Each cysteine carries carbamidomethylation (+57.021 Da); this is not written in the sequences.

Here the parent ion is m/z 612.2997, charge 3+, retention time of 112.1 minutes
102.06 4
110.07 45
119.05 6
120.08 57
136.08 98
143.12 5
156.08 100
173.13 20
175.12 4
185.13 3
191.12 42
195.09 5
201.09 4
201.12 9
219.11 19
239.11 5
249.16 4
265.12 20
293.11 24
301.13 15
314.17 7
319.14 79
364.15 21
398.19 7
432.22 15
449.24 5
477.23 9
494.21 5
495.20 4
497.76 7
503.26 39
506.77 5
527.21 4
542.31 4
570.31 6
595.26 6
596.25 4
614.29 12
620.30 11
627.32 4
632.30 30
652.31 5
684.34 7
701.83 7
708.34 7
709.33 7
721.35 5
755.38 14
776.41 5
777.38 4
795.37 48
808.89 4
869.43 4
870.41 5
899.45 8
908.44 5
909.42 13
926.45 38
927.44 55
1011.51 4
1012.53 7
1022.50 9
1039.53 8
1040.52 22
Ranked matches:
  AFITHGGAN[+0.9840]GIYEAIYH - 99%
Mods: deamidation on N9
Chemical formula: C85H119N21O25
Intensity explained: 82%
Cleavages seen: 14 of 16
Observed mass: 1833.877 Da
Order taken from the database: A1-F2, I3-T4
Explained peaks:
102.06 4 E immonium
110.07 45 H immonium
119.05 6 unknown
120.08 57 F immonium
136.08 98 Y immonium
143.12 5 unknown
156.08 100 y1
173.13 20 unknown
175.12 4 unknown
185.13 3 internal-AI
191.12 42 a2
195.09 5 internal-HG
201.09 4 internal-EA
201.12 9 unknown
219.11 19 b2
239.11 5 internal-TH
249.16 4 unknown
265.12 20 internal-YE-CO
293.11 24 internal-YE
301.13 15 y2-H2O
314.17 7 internal-EAI
319.14 79 y2
364.15 21 internal-YEA
398.19 7 y6²⁺
432.22 15 y3
449.24 5 unknown
477.23 9 internal-IYEA
494.21 5 unknown
495.20 4 unknown
497.76 7 unknown
503.26 39 y4
506.77 5 unknown
527.21 4 unknown
542.31 4 a5
570.31 6 b5
595.26 6 unknown
596.25 4 unknown
614.29 12 y5-H2O
620.30 11 unknown
627.32 4 b6
632.30 30 y5
652.31 5 unknown
684.34 7 b7
701.83 7 y13²⁺
708.34 7 unknown
709.33 7 unknown
721.35 5 unknown
755.38 14 b8
776.41 5 unknown
777.38 4 unknown
795.37 48 y6
808.89 4 y15²⁺
869.43 4 unknown
870.41 5 b9
899.45 8 unknown
908.44 5 unknown
909.42 13 b10-H2O
926.45 38 unknown
927.44 55 b10
1011.51 4 unknown
1012.53 7 a11
1022.50 9 b11-H2O
1039.53 8 unknown
1040.52 22 b11

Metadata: Derived from Homo sapiens. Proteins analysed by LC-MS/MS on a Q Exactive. Conditions of this sample: method: Q Exactive, LC-MS/MS. Precursors were fragmented using HCD.